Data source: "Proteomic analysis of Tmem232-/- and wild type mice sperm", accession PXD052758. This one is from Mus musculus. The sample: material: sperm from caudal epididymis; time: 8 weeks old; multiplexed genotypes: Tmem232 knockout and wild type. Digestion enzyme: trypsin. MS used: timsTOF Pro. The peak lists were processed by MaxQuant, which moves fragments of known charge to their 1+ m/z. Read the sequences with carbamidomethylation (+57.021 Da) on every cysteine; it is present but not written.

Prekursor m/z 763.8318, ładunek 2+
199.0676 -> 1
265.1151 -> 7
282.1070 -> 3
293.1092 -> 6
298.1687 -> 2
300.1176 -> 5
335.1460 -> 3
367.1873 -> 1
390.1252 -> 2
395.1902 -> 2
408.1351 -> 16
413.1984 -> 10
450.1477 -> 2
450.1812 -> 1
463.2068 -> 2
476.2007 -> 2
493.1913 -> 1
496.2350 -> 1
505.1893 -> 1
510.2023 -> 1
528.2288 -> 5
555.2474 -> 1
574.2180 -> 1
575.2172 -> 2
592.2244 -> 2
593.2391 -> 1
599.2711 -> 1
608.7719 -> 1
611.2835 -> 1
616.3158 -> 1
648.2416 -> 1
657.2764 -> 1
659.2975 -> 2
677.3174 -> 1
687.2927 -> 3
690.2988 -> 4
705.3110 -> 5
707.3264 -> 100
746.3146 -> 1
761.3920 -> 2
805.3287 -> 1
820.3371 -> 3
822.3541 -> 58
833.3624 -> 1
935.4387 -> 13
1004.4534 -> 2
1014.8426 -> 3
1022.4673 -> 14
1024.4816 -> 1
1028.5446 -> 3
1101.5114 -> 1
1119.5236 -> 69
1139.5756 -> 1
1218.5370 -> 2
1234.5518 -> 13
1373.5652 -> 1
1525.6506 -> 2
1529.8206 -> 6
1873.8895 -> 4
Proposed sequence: YEDPSIDPFQCR (confidence 99%)
Calculated monoisotopic mass: 1525.6507 Da
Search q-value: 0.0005
From protein: Alpha-1-antitrypsin 1-6 (Serpina1f, Q9DCQ7)
Location: 31-42
Protein's organism: Mus musculus
Measured neutral mass: 1525.649 Da
Specificity: one end was not made by the enzyme
Peak labels: 265.12 -> a2, 282.11 -> int(DPS-H2O), 293.11 -> b2, 300.12 -> int(DPS), 335.15 -> y2, 390.13 -> b3-H2O, 408.14 -> b3, 463.21 -> y3, 505.19 -> b4, 574.22 -> b5-H2O, 592.22 -> b5, 593.24 -> y4-NH3, 608.77 -> y10-H2O²⁺, 687.29 -> b6-H2O, 690.30 -> y5-NH3, 705.31 -> b6, 707.33 -> y5, 805.33 -> y6-NH3, 820.34 -> b7, 822.35 -> y6, 935.44 -> y7, 1004.45 -> y8-H2O, 1022.47 -> y8, 1101.51 -> y9-H2O, 1119.52 -> y9, 1234.55 -> y10